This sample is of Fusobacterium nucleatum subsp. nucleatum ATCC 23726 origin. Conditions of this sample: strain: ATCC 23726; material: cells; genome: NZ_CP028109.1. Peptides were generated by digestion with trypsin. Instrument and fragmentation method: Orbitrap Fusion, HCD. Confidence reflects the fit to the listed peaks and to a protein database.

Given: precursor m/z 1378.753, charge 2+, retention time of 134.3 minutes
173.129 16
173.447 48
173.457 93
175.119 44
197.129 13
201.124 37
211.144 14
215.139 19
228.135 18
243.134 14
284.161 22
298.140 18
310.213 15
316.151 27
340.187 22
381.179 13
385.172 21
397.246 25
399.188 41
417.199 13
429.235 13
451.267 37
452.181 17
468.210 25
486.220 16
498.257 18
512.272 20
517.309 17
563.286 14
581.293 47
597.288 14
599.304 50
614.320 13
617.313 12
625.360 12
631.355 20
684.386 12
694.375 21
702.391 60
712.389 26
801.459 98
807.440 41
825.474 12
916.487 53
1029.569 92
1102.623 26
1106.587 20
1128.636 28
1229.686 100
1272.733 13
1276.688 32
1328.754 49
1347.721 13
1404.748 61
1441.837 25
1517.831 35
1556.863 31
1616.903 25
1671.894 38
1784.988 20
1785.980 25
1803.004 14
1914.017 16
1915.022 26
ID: SLDSLTILELDDLVTVLDVANTLQR - firm
PTMs: none
Bond coverage: 18 of 24
Protein: DNA integrity scanning protein DisA (disA, Q8RGW9)
Position in protein: 165-189
Organism: Fusobacterium nucleatum
Observed mass: 2755.491 Da
Peak assignments: y_1 (175.119) | y_4 (517.309) | y_5 (631.355) | y_6 (702.391) | y_7 (801.459) | y_8 (916.487) | y_9 (1029.569) | y_10 (1128.636) | y_11 (1229.686) | y_12 (1328.754) | y_13 (1441.837) | y_14 (1556.863) | y_15 (1671.894) | y_16 (1784.988) | y_17 (1914.017) | b_2 (201.124) | b_3 (316.151) | b_6 (617.313) | y_5-NH3 (614.320) | y_6-H2O (684.386) | b_3-H2O (298.140) | b_4-H2O (385.172) | b_5-H2O (498.257) | b_6-H2O (599.304) | b_7-H2O (712.389) | b_8-H2O (825.474) | a_2 (173.129) | int LT-H2O (197.129) | int LT (215.139) | int LE (243.134) | int DSLT (417.199) | int LDSL (429.235) | y_16 isotope (1785.980) | y_17 isotope (1915.022)